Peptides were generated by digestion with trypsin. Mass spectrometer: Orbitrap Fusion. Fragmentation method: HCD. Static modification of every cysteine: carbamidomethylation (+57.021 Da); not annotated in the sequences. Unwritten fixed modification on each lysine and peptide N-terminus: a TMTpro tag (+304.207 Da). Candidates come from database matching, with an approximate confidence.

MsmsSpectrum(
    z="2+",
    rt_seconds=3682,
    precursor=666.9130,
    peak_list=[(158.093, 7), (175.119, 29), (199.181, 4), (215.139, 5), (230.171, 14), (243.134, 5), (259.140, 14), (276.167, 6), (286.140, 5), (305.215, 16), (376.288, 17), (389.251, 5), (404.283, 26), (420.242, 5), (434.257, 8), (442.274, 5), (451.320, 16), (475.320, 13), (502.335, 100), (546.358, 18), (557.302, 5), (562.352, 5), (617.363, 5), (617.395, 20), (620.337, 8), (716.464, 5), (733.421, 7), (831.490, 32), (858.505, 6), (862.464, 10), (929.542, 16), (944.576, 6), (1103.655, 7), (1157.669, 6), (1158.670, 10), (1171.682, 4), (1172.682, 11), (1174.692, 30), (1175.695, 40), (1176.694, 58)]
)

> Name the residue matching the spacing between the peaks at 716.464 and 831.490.
Here the gap is 115.026, a match for aspartate (D) with its residue mass of 115.027.

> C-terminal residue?
R, arginine.

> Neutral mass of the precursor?
By the relation M = (m/z − 1.00728) × 2, M is 1331.811 Da.

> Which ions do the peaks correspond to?
  158.093 y1-NH3
  175.119 y1
  215.139 internal IT
  259.140 y2-NH3
  276.167 y2
  286.140 internal AVD
  305.215 tag ion
  376.288 a1
  389.251 y3
  404.283 b1
  475.320 b2
  502.335 y4
  546.358 b3
  617.363 y5
  617.395 b4
  716.464 b5
  831.490 b6
  858.505 y8
  929.542 y9
  944.576 b7

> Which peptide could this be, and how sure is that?
  VAAAVDLITR - 99%

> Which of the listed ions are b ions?
b1, b2, b3, b4, b5, b6 and b7.

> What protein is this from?
Fatty acid synthase (Fasn, P12785), residues 2391 to 2400.

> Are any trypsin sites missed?
Zero.

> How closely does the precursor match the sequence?
Theoretical m/z 666.9121; mass error +1.3 ppm.